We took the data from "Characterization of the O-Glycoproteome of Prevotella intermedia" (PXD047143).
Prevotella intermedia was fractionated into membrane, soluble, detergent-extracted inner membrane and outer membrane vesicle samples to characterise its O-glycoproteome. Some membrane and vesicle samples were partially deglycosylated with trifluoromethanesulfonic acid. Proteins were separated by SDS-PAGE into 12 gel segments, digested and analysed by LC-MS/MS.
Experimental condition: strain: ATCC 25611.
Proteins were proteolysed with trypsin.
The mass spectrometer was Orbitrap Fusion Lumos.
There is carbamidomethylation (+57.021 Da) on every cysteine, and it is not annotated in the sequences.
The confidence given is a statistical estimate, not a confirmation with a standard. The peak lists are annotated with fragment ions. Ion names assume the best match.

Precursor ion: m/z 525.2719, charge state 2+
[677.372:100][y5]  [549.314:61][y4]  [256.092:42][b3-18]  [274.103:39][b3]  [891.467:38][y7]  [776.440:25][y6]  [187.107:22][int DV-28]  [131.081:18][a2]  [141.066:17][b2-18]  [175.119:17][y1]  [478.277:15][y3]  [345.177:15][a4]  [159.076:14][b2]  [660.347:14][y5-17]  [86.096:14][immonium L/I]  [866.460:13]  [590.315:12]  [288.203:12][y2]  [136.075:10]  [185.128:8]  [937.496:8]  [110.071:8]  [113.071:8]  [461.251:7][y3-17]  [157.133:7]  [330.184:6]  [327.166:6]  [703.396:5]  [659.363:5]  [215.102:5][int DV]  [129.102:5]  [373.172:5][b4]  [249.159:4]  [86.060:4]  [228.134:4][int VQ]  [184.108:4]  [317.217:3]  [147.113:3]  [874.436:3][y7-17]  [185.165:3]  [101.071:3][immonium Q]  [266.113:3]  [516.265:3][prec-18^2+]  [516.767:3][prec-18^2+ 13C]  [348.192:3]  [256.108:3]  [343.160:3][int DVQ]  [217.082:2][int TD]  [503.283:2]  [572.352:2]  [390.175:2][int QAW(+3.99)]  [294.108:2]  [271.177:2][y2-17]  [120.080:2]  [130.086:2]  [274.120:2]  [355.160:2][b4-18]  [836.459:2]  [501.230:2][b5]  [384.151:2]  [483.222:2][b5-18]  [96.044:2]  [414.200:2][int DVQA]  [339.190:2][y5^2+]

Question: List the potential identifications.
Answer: GTDVQAW(+3.99)IR
Chance of being right: 90%

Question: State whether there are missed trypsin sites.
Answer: None present.

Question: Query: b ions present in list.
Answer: b2, b3, b4 and b5.

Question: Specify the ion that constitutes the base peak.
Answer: The peak at m/z 677.372 comes from y5, that is, the last 5 residues (QAWIR), charge 1+.